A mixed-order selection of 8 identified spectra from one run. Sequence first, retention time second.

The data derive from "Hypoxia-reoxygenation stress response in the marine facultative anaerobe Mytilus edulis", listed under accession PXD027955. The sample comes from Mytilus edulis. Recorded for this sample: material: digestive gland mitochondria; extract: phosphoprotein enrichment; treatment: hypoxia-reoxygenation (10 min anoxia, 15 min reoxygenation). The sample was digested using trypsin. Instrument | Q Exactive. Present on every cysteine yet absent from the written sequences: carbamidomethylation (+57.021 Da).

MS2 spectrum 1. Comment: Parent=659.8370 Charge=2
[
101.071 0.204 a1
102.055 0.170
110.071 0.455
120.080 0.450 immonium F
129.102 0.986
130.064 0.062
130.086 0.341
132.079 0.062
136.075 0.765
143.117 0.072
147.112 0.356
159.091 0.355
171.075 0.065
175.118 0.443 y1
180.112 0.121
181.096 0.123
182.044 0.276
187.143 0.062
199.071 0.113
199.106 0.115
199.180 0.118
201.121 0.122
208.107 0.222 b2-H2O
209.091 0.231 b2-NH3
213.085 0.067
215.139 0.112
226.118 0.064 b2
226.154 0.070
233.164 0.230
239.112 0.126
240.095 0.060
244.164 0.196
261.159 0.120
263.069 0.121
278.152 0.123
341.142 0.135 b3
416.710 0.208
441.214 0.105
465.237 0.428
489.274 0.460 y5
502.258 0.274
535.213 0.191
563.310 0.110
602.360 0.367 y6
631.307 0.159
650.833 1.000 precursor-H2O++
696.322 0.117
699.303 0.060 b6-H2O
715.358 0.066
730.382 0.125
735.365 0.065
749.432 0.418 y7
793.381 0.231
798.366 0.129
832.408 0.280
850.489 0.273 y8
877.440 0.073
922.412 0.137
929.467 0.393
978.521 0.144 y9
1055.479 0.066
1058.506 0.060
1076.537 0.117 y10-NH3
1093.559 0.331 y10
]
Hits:
#1 QPDQTFISGVAR: 0.90
Retention time: 69.2 min

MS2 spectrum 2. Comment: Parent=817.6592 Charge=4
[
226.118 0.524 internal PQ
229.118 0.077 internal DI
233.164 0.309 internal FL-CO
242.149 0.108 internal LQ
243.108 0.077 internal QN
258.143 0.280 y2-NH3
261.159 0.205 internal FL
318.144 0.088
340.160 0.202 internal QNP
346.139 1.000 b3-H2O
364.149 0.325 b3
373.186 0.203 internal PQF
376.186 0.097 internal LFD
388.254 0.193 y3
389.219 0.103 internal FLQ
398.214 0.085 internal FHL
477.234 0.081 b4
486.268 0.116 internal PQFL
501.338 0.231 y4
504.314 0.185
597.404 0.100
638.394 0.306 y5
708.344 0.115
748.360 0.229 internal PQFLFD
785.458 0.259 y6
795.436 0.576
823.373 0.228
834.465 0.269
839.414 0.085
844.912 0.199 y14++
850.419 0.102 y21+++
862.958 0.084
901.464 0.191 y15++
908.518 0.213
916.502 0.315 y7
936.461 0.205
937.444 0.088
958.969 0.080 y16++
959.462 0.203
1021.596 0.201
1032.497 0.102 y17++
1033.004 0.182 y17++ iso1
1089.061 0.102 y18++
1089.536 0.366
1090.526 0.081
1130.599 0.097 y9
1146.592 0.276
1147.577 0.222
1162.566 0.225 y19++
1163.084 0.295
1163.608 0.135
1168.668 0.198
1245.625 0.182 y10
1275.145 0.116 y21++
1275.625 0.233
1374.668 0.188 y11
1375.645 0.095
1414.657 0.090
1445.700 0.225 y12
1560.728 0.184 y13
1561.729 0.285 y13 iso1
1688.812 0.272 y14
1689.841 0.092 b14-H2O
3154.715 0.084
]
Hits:
#1 DTFLQNPQFLFDIKDAEDDVMFHLLQK: 0.99
Retention time: 151.8 min

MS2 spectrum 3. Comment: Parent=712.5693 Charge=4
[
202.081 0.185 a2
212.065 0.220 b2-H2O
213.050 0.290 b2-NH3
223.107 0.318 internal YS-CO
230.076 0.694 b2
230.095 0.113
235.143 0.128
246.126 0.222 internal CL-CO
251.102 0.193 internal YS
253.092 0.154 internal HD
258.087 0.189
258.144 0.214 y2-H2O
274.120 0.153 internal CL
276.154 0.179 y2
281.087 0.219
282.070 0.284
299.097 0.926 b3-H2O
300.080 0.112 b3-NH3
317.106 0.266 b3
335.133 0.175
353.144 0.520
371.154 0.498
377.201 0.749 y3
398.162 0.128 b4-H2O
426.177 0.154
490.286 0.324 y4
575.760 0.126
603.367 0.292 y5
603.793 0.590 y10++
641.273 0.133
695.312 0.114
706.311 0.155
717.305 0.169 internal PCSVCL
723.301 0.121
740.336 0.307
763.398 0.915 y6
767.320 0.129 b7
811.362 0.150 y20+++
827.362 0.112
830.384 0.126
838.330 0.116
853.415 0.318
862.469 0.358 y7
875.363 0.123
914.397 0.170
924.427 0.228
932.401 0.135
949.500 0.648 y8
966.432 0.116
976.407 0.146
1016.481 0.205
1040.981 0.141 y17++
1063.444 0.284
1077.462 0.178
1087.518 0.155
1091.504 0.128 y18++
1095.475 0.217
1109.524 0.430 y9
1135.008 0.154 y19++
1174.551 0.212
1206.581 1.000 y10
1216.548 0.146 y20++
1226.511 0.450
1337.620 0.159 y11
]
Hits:
#1 DNSVYSTSFHDKEMPCSVCLITEK: 0.99
Retention time: 89.4 min

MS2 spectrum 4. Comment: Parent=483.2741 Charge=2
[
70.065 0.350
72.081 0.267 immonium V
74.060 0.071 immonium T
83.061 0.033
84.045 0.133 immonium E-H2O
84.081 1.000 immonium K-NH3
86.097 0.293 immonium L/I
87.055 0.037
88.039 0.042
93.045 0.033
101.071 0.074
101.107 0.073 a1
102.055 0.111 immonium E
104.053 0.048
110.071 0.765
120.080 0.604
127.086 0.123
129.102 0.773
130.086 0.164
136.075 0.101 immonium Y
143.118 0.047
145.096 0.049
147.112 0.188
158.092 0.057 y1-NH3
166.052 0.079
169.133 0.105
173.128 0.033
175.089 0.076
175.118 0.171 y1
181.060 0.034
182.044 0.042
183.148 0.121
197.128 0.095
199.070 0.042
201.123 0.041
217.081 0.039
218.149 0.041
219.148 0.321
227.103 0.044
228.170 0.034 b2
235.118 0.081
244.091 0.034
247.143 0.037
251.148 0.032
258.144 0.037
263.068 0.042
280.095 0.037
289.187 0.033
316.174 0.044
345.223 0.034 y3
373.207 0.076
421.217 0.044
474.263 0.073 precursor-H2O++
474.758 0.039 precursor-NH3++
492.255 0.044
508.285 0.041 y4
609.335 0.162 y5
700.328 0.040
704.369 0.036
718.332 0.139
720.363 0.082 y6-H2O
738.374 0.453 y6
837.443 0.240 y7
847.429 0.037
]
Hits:
#1 KVETYGIR: 0.99
Retention time: 26.6 min

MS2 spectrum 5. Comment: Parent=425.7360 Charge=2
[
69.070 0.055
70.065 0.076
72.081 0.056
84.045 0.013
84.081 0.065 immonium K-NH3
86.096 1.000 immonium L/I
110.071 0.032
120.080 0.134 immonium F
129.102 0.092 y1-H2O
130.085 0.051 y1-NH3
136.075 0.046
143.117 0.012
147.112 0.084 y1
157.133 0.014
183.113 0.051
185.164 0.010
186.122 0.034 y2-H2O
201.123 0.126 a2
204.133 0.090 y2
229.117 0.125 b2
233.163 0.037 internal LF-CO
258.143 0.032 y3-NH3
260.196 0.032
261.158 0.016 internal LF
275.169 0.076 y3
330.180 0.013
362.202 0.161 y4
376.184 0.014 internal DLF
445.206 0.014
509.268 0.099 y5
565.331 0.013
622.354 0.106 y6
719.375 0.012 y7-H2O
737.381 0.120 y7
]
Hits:
#1 IDLFSAGK: 0.99
Retention time: 80.2 min

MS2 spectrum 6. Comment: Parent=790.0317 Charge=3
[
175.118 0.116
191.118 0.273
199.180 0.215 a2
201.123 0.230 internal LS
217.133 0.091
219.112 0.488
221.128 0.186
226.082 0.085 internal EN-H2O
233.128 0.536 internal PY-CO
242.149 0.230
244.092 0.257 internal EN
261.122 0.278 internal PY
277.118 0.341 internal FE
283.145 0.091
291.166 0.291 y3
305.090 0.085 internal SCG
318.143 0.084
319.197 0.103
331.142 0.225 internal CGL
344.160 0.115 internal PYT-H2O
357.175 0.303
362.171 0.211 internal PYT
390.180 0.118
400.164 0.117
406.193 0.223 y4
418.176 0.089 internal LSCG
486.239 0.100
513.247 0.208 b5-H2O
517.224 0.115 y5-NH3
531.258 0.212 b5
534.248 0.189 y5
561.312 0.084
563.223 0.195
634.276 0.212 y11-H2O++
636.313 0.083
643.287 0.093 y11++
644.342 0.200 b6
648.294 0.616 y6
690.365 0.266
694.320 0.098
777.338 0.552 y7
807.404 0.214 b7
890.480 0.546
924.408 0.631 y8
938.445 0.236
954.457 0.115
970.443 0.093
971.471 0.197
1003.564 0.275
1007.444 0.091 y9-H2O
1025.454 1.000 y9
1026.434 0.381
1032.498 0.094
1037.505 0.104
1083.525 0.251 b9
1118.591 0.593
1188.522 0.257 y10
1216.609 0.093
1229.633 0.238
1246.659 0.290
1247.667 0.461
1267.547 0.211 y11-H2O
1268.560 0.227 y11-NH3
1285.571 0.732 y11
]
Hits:
#1 ILSCGLYFEPYTFENQDGSK: 0.99
Further peaks fit a co-eluting peptide: FAIQDITVEELTAK (2+, m/z 789.42): b2 219.112, y3 319.197, y6 690.365, y8 890.480, y9 1003.564, y10 1118.591, y11 1246.659
Retention time: 122.9 min

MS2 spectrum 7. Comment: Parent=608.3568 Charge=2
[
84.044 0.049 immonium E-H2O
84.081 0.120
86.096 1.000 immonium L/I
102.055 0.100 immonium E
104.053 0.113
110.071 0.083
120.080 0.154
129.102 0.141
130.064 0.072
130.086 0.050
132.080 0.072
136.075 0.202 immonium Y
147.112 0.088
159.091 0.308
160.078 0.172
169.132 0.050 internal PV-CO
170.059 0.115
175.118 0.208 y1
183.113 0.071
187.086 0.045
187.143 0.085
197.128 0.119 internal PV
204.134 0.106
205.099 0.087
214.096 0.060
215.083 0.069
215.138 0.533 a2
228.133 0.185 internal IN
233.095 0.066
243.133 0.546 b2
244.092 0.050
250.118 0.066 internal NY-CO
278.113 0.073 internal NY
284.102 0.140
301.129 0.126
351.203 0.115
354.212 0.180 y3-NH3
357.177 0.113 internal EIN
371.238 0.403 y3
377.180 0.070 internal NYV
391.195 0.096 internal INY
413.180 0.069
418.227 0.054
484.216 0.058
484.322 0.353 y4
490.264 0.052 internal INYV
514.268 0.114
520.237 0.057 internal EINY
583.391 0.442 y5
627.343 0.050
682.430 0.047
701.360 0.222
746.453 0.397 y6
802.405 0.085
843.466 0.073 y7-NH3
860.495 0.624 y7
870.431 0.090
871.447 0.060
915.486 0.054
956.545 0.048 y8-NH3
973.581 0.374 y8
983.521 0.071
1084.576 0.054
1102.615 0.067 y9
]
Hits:
#1 LEINYVIPVR: 0.99
Retention time: 97.1 min

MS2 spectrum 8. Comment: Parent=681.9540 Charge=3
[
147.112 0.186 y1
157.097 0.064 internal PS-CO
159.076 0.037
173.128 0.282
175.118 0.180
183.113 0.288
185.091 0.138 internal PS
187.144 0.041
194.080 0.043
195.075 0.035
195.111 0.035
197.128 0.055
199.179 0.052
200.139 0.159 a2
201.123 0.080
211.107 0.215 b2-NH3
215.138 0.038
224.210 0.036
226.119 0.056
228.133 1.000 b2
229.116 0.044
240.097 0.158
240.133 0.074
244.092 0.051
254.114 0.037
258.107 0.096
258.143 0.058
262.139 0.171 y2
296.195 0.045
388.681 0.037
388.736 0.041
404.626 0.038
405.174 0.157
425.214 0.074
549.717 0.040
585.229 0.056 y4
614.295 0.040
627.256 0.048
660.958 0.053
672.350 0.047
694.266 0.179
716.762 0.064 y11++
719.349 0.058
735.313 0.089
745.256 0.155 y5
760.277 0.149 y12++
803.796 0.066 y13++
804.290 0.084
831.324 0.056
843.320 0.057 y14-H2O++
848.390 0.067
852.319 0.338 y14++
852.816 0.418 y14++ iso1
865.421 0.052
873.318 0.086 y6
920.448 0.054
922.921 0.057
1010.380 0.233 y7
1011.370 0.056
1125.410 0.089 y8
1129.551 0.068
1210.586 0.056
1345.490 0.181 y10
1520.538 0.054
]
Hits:
#1 LNIPSSSGYDHQCCYDK: 0.99
Retention time: 59.8 min